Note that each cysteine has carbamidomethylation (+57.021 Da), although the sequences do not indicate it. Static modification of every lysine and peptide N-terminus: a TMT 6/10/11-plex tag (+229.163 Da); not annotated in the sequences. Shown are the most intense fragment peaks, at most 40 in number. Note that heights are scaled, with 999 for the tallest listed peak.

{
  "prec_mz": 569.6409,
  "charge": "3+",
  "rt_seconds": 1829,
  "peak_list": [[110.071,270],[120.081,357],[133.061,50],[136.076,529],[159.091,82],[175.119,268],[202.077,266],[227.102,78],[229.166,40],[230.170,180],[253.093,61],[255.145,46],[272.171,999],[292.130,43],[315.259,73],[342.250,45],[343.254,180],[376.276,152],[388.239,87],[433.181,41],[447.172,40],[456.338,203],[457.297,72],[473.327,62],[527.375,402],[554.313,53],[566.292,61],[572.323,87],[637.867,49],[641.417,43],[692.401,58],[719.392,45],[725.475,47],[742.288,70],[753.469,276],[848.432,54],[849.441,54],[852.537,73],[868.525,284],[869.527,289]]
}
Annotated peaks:
m/z 133.061: y1 +N
m/z 433.181: y3 +HY
m/z 742.288: y6 +GHD
m/z 343.254: b1 +I
m/z 456.338: b2 +L
m/z 527.375: b3 +A
m/z 753.469: b5 +PE
m/z 852.537: b6 +V
m/z 637.867: b10²⁺
m/z 315.259: a1
m/z 725.475: a5
m/z 447.172: GHDH internal
m/z 110.071: imm(H)
m/z 136.076: imm(Y)
m/z 230.170: intact tag
Proposed peptides:
  ILAPEVIGHDHYN - very high, 99%
Formula: C75[13C]4H120N19[15N]O22 | Theoretical neutral mass: 1705.8991 Da | Mass error: +1.1 ppm | Share of listed intensity explained: 40% | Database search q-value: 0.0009 | Protein match: ATP synthase subunit beta (atpD, A0A1Z3W0T5)

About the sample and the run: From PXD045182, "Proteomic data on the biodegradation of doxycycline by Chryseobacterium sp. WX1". The analysed material came from Chryseobacterium sp. P567. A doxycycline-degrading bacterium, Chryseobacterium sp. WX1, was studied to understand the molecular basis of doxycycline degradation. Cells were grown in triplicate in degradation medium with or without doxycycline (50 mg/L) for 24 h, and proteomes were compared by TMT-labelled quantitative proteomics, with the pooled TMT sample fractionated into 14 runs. Experimental condition: strain: WX1; material: cells; time: 24 h; medium: doxycycline degradation medium. The sample was digested using trypsin. Fragmentation by HCD; spectra measured on Orbitrap Exploris 480.